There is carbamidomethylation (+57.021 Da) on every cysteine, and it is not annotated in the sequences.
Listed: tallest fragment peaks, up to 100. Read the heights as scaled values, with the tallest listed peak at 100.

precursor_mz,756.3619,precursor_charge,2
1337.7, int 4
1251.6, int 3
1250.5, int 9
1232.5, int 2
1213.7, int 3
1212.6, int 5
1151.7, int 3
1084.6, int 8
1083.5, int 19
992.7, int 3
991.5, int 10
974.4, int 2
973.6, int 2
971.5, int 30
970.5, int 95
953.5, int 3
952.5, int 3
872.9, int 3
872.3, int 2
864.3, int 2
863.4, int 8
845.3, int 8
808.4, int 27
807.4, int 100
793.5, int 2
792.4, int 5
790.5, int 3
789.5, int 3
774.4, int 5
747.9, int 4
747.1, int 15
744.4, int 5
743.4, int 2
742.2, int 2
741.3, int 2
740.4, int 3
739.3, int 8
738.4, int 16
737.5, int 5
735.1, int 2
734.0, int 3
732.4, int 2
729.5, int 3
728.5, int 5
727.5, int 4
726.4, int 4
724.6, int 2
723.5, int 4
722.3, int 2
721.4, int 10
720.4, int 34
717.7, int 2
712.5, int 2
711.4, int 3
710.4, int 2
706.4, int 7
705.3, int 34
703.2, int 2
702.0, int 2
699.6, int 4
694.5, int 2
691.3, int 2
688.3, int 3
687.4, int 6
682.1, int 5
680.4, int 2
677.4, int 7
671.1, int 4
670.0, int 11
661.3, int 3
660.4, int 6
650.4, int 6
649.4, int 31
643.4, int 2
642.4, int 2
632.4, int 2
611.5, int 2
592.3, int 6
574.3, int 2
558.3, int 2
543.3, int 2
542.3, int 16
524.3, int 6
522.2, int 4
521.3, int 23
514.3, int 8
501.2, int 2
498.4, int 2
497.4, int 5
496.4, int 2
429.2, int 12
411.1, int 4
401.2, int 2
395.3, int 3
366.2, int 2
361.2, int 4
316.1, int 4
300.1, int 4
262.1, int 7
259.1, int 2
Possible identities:
#1 LGEELYSAQCVSR | 99%
Modifications: only the fixed ones
Elemental formula: C63H102N18O23S
Error: +0.4 ppm
Backbone bonds with an ion: 10 of 12
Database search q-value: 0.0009
Protein: Bacterioferritin BfrA (bfr, P9WPQ9)
Location: 144-156
Assignments:
y2 +SR: 262.1
y3 +V: 361.2
y4 +C: 521.3
y5 +Q: 649.4
y6 +A: 720.4
y7 +S: 807.4
y8 +Y: 970.5
y9 +L: 1083.5
y10 +E: 1212.6
b3 +LGE: 300.1
b4 +E: 429.2
b5 +L: 542.3
b6 +Y: 705.3
b7 +S: 792.4
b8 +A: 863.4
b9 +Q: 991.5
b11 +CV: 1250.5
b12 +S: 1337.7
b4-H2O: 411.1
b5-H2O: 524.3
b6-H2O: 687.4
b7-H2O: 774.4
b8-H2O: 845.3
b11-H2O: 1232.5
a4: 401.2
a5: 514.3
precursor-H2O^2: 747.1
y4+i: 522.2
b5+i: 543.3
y5+i: 650.4
b6-H2O+i: 688.3
b6+i: 706.4
y6+i: 721.4
b7+i: 793.5
y7+i: 808.4
b8+i: 864.3
y8+i: 971.5
b9+i: 992.7
y9+i: 1084.6
y10+i: 1213.7
b11+i: 1251.6

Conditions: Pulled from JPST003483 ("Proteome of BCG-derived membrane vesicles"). Sample organism: Mycobacterium tuberculosis variant bovis BCG. Experimental condition: strain: BCG; material: membrane vesicles; extract: SDS-PAGE in-gel tryptic digest. Digestion was done with trypsin. The instrument in this experiment was LTQ Orbitrap Velos Pro. MS2 resolution: low (0.5 m/z tolerance).